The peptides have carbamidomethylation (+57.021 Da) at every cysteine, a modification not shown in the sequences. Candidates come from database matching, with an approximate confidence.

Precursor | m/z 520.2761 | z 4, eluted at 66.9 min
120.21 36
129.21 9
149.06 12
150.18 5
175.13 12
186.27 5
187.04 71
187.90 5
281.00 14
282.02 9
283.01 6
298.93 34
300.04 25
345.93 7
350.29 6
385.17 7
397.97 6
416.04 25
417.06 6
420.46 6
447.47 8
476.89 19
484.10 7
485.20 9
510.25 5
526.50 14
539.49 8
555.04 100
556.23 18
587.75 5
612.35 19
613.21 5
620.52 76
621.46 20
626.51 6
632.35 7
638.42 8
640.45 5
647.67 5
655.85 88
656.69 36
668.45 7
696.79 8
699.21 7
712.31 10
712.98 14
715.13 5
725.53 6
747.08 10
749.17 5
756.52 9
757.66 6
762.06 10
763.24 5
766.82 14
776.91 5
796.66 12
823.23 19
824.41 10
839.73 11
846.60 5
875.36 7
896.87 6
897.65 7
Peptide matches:
#1 (carb)-KPDGDVLAMGVIEEIHRR | 0.35
#2 K(carb)PDGDVLAMGVIEEIHRR | 0.25
Precursor neutral mass: 2077.075 Da
What each peak is for the leading candidate:
120.21 36 none
129.21 9 none
149.06 12 none
150.18 5 none
175.13 12 y1
186.27 5 none
187.04 71 none
187.90 5 none
281.00 14 none
282.02 9 none
283.01 6 none
298.93 34 none
300.04 25 none
345.93 7 none
350.29 6 none
385.17 7 none
397.97 6 none
416.04 25 none
417.06 6 none
420.46 6 none
447.47 8 none
476.89 19 y7^2+ or b9-18^2+
484.10 7 none
485.20 9 none
510.25 5 none
526.50 14 y8^2+
539.49 8 none
555.04 100 y9^2+
556.23 18 none
587.75 5 none
612.35 19 none
613.21 5 none
620.52 76 y10^2+ or b12^2+
621.46 20 none
626.51 6 none
632.35 7 none
638.42 8 b6-17
640.45 5 none
647.67 5 none
655.85 88 y11^2+
656.69 36 none
668.45 7 none
696.79 8 none
699.21 7 none
712.31 10 none
712.98 14 none
715.13 5 none
725.53 6 none
747.08 10 none
749.17 5 none
756.52 9 none
757.66 6 none
762.06 10 y13^2+
763.24 5 none
766.82 14 none
776.91 5 none
796.66 12 none
823.23 19 none
824.41 10 none
839.73 11 none
846.60 5 none
875.36 7 none
896.87 6 none
897.65 7 none

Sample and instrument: The sample was obtained from Methylorubrum extorquens PA1. Sample details: strain: PA1; material: bacterial cells. Cleaved with trypsin. Instrument = Orbitrap Fusion; fragmentation = HCD. Fragment tolerance: 0.5 m/z.